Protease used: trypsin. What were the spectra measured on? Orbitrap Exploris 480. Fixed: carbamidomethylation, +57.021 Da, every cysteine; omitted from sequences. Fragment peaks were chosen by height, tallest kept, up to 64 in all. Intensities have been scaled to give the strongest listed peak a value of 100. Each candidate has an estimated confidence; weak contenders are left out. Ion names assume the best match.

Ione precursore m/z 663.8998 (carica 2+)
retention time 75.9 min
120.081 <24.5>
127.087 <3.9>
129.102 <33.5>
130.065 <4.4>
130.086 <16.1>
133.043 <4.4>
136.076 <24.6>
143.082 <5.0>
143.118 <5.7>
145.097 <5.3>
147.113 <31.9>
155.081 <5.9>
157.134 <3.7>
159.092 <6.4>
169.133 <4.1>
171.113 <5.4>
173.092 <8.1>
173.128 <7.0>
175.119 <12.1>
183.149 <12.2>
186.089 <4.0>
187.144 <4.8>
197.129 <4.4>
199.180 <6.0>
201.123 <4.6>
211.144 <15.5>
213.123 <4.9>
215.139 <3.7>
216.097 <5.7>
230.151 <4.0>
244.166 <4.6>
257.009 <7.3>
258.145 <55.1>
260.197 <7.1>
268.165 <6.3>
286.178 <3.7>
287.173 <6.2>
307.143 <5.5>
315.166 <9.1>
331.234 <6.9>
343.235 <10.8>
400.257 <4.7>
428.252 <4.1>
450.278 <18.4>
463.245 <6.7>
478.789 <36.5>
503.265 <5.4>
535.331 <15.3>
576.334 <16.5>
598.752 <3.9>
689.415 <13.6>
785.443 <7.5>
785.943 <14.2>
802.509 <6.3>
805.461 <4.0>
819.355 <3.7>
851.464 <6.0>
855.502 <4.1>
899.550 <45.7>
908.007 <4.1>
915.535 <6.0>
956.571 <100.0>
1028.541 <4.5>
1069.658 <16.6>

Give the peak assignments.
mz,ion
127.09,int. GP-CO
133.04,imm C(cam)
143.12,int. GL-CO
155.08,int. GP
171.11,int. GL
175.12,y1
183.15,int. PL-CO
211.14,int. PL
230.15,a3
258.15,b3
268.17,int. IGP
400.26,a5
428.25,b5
450.28,y7++
463.25,y3
478.79,y8++
535.33,y9++
576.33,y4
689.42,y5
899.55,y7
956.57,y8
1069.66,y9

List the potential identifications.
SGLIGPLIICKR
Probability correct: 0.99

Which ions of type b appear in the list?
b3 and b5.

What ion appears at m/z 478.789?
The identity of the m/z 478.789 peak is y8++: the last 8 residues (GPLIICKR), charge 2+.

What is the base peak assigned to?
You are looking at y8 at m/z 956.571, which corresponds to the last 8 residues (GPLIICKR), charge 1+.

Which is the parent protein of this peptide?
Hephaestin (cp, A0A8C4EIT7), residues 195 to 206.